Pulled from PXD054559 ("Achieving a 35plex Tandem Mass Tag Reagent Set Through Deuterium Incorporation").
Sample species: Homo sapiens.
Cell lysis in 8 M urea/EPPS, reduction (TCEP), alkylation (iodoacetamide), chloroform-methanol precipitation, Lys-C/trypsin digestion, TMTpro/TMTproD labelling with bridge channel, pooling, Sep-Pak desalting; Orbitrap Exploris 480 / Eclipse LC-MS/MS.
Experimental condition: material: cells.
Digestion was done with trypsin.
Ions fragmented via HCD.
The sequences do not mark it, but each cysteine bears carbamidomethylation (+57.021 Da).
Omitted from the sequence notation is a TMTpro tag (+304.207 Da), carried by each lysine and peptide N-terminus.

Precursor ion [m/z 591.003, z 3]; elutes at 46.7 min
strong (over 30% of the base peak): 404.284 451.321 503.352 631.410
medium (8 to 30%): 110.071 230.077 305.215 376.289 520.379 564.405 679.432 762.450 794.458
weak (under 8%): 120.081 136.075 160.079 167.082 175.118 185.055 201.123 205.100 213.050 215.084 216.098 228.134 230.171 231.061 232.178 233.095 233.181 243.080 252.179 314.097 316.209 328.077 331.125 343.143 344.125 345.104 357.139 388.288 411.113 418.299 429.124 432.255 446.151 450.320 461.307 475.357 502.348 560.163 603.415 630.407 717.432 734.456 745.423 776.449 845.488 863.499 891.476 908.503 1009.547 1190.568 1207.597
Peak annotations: 205.100 int. MT-CO | 215.084 int. MT-H2O | 216.098 int. TN | 228.134 int. VQ | 230.077 int. ND | 231.061 int. DD | 233.095 int. MT | 305.215 intact tag | 331.125 int. TND | 345.104 int. NDD | 376.289 a1 | 404.284 b1 | 446.151 int. TNDD | 451.321 y1 | 475.357 a2 | 503.352 b2 | 564.405 y2 | 603.415 a3 | 631.410 b3 | 679.432 y3 | 734.456 a4 | 745.423 b4-NH3 | 762.450 b4 | 776.449 y4-H2O | 794.458 y4 | 845.488 b5-H2O | 863.499 b5 | 891.476 y5-NH3 | 908.503 y5 | 1009.547 y6 | 1190.568 b8-NH3 | 1207.597 b8
Peptide call: VVQMTNDDIK
Estimated confidence: confident
Close rivals: -
PTMs: only the fixed ones | Elemental formula: C64[13C]14H133N15[15N]4O24S | Monoisotopic mass: 1769.9843 Da | Explained intensity: 83% | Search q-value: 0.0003 | Protein: Ephrin type-A receptor 2 (EPHA2, P29317) | Protein's organism: Homo sapiens | Observed mass: 1769.987 Da | Stretches of unproven order: none